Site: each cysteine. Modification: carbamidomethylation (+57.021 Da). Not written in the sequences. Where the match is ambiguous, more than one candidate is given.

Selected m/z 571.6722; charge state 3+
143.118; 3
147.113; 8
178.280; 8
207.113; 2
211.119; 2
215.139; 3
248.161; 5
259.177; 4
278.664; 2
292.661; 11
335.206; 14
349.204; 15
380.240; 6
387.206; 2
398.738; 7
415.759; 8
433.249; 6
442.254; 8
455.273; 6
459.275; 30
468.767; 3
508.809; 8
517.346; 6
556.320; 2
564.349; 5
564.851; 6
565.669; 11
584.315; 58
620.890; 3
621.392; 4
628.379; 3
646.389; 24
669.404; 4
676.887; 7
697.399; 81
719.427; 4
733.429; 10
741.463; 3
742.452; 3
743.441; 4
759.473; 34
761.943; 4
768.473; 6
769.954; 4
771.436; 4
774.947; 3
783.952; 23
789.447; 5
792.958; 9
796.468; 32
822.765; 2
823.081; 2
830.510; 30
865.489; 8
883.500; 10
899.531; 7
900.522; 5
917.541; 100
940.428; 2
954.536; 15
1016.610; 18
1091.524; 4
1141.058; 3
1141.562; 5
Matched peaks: 147.113 -> y1+; 211.119 -> b2-NH3+; 215.139 -> int LT; 248.161 -> y2+; 259.177 -> y4++; 292.661 -> b5++; 349.204 -> b6++; 380.240 -> y6++; 398.738 -> b7++; 415.759 -> y7++; 433.249 -> b8-H2O++; 442.254 -> b8++; 455.273 -> b4+; 459.275 -> y8++; 468.767 -> b9-H2O++; 508.809 -> y9++; 517.346 -> y4+; 556.320 -> a5+; 565.669 -> p-H2O+++; 584.315 -> b5+; 628.379 -> y5-H2O+; 646.389 -> y5+; 669.404 -> a6+; 676.887 -> b12++; 697.399 -> b6+; 733.429 -> b13++; 741.463 -> y6-H2O+; 742.452 -> y6-NH3+; 743.441 -> y13++; 759.473 -> y6+; 768.473 -> a7+; 774.947 -> b14-H2O++; 783.952 -> b14++; 796.468 -> b7+; 830.510 -> y7+; 865.489 -> b8-H2O+; 883.500 -> b8+; 899.531 -> y8-H2O+; 900.522 -> y8-NH3+; 917.541 -> y8+; 954.536 -> b9+; 1016.610 -> y9+
ID: ARVQELVSALERLTK
Confidence: 99%
Mods: none
Precursor error: +0.2 ppm
Bonds covered: 12 of 14
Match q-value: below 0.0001

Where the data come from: The study covers Homo sapiens and Mus musculus. The study asks how the dioxygenase JMJD5 acts on its targets and identifies arginine hydroxylation of ISY1, which then inhibits PRMT6. These runs analyse ISY1 in the presence of wild-type or catalytically dead JMJD5, in triplicate, presumably to detect the JMJD5-dependent hydroxylation. Sample conditions: genotype: JMJD5 wild type. The sample was digested using trypsin. Data were collected with HCD fragmentation on Orbitrap Fusion Lumos.